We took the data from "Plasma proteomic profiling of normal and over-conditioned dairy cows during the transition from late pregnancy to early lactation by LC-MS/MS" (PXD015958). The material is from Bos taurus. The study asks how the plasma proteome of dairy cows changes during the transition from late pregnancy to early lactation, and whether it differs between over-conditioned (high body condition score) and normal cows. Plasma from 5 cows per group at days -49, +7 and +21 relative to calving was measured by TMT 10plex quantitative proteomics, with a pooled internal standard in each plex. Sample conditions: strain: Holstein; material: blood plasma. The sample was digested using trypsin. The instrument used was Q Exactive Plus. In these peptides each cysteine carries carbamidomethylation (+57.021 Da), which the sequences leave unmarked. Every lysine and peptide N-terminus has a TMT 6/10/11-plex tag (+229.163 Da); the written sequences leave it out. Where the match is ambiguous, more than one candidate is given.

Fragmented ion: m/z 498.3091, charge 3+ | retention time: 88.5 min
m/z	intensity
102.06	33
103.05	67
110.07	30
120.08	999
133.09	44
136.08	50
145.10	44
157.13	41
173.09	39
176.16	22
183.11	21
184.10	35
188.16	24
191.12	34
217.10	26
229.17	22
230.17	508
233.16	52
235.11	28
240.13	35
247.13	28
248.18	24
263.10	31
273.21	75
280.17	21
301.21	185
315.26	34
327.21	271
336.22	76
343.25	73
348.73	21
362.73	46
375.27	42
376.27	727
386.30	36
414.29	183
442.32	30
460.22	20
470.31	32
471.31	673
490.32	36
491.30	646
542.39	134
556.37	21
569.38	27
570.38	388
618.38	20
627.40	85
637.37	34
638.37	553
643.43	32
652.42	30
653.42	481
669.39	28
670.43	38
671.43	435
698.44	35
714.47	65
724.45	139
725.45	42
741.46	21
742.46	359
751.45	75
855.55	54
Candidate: ALGVTALFDK [0.99]
Mods: only the fixed ones; Calculated monoisotopic mass: 1491.9067 Da; Precursor error: -0.8 ppm; Share of listed intensity explained: 81%; Cleavages seen: 9 of 9; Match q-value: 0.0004; Protein: Serpin family D member 1 (SERPIND1, F6R4P6); Residues: 478-487; Protein's organism: Bos taurus; Precursor neutral mass: 1491.905 Da
Labelled peaks: 120.08 Imm-F | 376.27 y1 | 471.31 b3 | 491.30 y2 | 638.37 y3 | 230.17 tag ion | 653.42 b5-18 | 671.43 b5 | 570.38 b4 | 742.46 b6 | 301.21 b1 | 414.29 b2 | 724.45 b6-18 | 542.39 a4 | 273.21 a1 | 751.45 y4 | 714.47 a6 | 855.55 b7 | 145.10 internal TA-28 | 173.09 internal TA | 386.30 a2 | 643.43 a5 | 263.10 internal FD | 235.11 internal FD-28